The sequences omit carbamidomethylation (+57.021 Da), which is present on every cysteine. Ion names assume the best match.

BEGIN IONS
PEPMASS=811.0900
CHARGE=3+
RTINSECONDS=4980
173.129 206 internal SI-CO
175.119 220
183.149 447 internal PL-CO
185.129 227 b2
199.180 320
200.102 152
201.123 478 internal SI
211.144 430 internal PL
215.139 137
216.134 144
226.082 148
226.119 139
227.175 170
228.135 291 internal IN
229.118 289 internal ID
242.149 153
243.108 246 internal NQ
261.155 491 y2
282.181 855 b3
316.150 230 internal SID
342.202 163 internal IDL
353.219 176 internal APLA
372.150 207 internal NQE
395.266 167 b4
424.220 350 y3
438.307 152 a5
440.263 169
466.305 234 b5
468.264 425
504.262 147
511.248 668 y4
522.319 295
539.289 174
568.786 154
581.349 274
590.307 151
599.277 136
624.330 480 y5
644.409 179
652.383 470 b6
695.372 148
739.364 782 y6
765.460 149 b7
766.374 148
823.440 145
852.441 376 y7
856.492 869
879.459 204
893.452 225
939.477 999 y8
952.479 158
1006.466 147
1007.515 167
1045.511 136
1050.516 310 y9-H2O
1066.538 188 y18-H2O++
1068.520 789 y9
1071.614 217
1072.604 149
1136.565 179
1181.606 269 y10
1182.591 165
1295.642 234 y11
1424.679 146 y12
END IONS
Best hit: IAPLAWINQENLESIDLSYNK
Reliability: 0.99
Calculated mass: 2430.2431 Da
Explained intensity: 63%
Bond coverage: 17 of 20
From protein: Extracellular matrix protein 2 (ECM2, O94769)
Location: 526-546
Order not shown by the fragments: I1-A2, N8-Q9, N20-K21

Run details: Biological source: Homo sapiens. Recorded for this sample: material: aortic valve leaflet; extract: 4 M guanidine hydrochloride extract (core matrisome), deglycosylated. Peptides were generated by digestion with trypsin. Fragmentation was carried out by HCD, with Q Exactive HF as the instrument.